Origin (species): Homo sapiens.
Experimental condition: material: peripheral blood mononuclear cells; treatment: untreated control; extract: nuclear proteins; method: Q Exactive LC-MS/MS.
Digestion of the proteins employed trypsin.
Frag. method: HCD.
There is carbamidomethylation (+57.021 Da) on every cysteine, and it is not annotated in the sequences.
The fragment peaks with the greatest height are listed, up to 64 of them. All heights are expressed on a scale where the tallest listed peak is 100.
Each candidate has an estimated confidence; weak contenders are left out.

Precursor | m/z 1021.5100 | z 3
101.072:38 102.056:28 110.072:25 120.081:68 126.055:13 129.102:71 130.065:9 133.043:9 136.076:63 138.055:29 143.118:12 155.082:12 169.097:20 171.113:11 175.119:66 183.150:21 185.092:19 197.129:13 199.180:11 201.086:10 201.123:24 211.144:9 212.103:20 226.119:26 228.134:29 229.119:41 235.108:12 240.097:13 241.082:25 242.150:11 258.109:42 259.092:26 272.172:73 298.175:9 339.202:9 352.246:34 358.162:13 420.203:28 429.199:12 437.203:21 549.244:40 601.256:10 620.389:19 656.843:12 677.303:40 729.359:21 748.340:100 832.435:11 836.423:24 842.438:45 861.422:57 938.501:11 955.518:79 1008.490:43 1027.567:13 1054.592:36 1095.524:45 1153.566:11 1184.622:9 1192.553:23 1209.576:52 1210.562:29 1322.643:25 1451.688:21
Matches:
1. KLNSGDNLIVEEAVQ(+0.98)ELNSFLAQENMR: 0.70
2. KLNSGDNLIVEEAVQELNSFLAQENMR isolated at M+1: 0.30
The 1 Da shift has two readings: isotope or deamidation.
Protein: E3 ubiquitin-protein ligase BRE1A (RNF20, Q5VTR2)
Position in protein: 205-231
Peaks accounted for, taking the likeliest candidate: y1 +R at 175.12; y3 +NM at 420.20; y4 +E at 549.24; y5 +Q at 677.30; y6 +A at 748.34; y7 +L at 861.42; y8 +F at 1008.49; y9 +S at 1095.52; y10 +N at 1209.58; y11 +L at 1322.64; y12 +E at 1451.69; b7 at 729.36; b8 +L at 842.44; b9 +I at 955.52; b10 +V at 1054.59; b12(2+) +EE at 656.84; y10-NH3 at 1192.55; b3-NH3 at 339.20; b9-NH3 at 938.50; b22-H2O(2+) at 1184.62; internal AV-CO at 143.12; internal AV at 171.11; internal EA at 201.09; internal VE-CO at 201.12; internal LN at 228.13; internal VE at 229.12; internal SF at 235.11; internal QE-H2O at 240.10; internal EE-H2O at 241.08; internal QE at 258.11; internal EE at 259.09; internal VEE at 358.16; internal VEEA at 429.20; imm(Q) at 101.07; imm(E) at 102.06; imm(F) at 120.08